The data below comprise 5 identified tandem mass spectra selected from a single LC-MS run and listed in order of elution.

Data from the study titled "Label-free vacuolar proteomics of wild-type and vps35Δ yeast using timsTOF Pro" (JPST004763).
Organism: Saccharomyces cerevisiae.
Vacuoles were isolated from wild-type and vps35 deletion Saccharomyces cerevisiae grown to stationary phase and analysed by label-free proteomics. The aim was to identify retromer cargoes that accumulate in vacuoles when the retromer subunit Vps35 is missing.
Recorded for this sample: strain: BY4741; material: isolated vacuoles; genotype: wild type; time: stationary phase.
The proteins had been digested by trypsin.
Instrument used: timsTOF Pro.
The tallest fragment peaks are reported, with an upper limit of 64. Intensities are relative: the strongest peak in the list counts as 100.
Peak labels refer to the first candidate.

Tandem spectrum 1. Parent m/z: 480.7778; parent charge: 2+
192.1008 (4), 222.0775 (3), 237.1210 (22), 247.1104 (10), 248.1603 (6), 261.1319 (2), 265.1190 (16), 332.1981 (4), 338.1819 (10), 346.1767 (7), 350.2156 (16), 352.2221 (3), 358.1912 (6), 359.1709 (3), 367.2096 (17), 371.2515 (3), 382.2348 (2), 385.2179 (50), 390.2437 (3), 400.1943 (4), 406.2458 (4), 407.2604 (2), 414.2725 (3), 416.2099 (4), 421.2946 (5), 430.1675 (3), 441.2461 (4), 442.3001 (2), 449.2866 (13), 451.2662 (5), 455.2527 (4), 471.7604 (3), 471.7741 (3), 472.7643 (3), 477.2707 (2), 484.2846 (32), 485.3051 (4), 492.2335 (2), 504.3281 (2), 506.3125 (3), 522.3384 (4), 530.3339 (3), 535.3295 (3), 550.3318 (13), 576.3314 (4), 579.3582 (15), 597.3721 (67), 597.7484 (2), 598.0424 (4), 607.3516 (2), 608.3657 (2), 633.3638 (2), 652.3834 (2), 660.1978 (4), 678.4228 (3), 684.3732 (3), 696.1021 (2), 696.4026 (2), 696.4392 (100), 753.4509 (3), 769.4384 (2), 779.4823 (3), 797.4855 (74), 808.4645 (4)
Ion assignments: {"248.1603": "y2", "385.2179": "y3", "484.2846": "y4", "597.3721": "y5", "696.4392": "y6", "797.4855": "y7", "265.1190": "b2", "477.2707": "b4", "576.3314": "b5", "367.2096": "y3-H2O", "579.3582": "y5-H2O", "678.4228": "y6-H2O", "779.4823": "y7-H2O", "390.2437": "y7-H2O++", "247.1104": "b2-H2O", "346.1767": "b3-H2O", "237.1210": "a2", "471.7741": "prec-H2O++", "338.1819": "internal VHT", "350.2156": "internal LVH", "449.2866": "internal VLVH", "451.2662": "internal LVHT"}
Call: YTVLVHTK (prob. 99%)
Share of listed intensity explained: 77%

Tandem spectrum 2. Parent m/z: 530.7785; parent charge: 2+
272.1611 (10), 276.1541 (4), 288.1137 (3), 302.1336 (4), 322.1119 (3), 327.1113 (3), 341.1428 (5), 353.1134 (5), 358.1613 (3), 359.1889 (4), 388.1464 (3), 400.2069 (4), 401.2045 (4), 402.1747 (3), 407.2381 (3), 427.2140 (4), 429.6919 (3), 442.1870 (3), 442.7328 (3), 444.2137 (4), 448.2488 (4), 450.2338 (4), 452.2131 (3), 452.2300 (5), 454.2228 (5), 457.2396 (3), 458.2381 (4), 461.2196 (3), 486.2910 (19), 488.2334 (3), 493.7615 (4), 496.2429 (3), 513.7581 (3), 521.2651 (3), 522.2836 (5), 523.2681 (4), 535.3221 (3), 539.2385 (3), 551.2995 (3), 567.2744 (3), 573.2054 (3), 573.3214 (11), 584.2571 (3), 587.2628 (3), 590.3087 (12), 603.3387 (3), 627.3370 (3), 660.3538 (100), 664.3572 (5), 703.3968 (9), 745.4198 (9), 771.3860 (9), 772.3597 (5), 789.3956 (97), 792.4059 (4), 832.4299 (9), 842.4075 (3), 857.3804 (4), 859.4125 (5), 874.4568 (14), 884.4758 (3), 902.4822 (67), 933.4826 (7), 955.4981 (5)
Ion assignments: {"276.1541": "y2", "486.2910": "y4", "573.3214": "y5", "660.3538": "y6", "789.3956": "y7", "902.4822": "y8", "272.1611": "b3", "401.2045": "b4", "488.2334": "b5", "771.3860": "y7-H2O", "884.4758": "y8-H2O", "955.4981": "y9-H2O", "427.2140": "internal SPLE"}
Call: SALESSPLEK (prob. 99%)
Share of listed intensity explained: 60%
Probable second peptide in the scan: GATEIDLNTK (2+), giving b6 587.2628, y5 590.3087, y6 703.3968, y8 933.4826

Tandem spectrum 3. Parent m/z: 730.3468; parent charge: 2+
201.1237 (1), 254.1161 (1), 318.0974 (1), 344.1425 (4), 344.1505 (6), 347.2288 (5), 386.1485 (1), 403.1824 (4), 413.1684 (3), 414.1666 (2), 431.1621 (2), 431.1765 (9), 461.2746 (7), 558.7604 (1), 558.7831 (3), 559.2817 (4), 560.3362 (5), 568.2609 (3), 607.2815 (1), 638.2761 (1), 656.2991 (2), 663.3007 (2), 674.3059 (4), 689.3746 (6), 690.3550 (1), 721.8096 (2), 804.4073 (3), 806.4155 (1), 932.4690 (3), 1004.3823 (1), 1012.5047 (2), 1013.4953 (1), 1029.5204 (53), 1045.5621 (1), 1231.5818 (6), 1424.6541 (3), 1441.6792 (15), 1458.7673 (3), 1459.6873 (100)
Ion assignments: {"347.2288": "y3", "461.2746": "y4", "560.3362": "y5", "689.3746": "y6", "804.4073": "y7", "932.4690": "y8", "1029.5204": "y9", "558.7831": "y10++", "1231.5818": "y11", "344.1425": "b3", "431.1765": "b4", "656.2991": "b6", "1012.5047": "y9-NH3", "607.2815": "y11-H2O++", "413.1684": "b4-H2O", "638.2761": "b6-H2O", "201.1237": "a2", "403.1824": "a4", "1459.6873": "prec", "559.2817": "y10++ iso1"}
Call: IDDSPQDEVNSIK (prob. 99%)
Share of listed intensity explained: 81%

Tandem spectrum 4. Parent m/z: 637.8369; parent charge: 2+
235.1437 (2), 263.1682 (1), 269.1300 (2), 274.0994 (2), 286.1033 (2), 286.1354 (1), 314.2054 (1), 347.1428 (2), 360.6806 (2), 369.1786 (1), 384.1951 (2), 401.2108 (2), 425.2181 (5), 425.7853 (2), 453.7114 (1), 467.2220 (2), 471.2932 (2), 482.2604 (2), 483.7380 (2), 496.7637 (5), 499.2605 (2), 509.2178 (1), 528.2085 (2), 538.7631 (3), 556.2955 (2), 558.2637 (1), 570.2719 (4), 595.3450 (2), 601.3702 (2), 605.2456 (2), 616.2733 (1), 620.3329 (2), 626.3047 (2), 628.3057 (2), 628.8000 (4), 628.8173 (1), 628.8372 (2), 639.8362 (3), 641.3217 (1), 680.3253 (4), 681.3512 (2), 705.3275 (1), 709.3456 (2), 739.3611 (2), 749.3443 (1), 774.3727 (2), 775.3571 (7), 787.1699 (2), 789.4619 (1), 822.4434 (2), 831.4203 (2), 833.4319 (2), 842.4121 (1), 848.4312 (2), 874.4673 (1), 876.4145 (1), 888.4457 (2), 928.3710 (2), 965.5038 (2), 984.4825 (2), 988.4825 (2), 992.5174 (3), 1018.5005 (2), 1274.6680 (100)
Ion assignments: {"595.3450": "y5", "680.3253": "b7", "384.1951": "b8++", "965.5038": "b10", "749.3443": "b8-H2O", "848.4312": "b9-H2O", "628.8372": "prec-H2O++", "1274.6680": "prec"}
Call: HAVSDAVSVVYK (prob. 90%)
Share of listed intensity explained: 50%

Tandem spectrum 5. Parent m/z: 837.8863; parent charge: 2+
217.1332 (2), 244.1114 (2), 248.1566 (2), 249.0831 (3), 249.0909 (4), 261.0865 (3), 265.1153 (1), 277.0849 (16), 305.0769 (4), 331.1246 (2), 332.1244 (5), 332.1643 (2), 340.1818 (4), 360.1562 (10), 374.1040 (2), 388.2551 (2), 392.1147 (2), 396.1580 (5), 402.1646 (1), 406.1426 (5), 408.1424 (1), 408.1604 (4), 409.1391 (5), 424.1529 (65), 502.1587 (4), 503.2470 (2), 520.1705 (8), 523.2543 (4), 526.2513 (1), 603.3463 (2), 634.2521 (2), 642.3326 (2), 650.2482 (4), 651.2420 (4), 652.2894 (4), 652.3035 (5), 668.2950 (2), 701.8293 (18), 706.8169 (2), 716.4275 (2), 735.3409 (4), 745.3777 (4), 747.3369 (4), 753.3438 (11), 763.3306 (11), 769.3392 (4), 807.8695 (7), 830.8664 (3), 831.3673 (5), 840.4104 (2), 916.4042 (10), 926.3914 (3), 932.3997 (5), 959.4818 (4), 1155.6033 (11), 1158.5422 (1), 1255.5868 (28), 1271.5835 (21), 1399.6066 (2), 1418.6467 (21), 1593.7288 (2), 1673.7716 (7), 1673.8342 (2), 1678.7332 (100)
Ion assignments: {"745.3777": "y6", "959.4818": "y8", "1155.6033": "y10", "642.3326": "y11++", "305.0769": "b2", "392.1147": "b3", "520.1705": "b4", "374.1040": "b3-H2O", "502.1587": "b4-H2O", "652.2894": "b6-CH4SO", "277.0849": "a2"}
Call: [+42.0106]-M[+15.9949]DSQPVDVDNIIDR (prob. 90%)
Share of listed intensity explained: 12%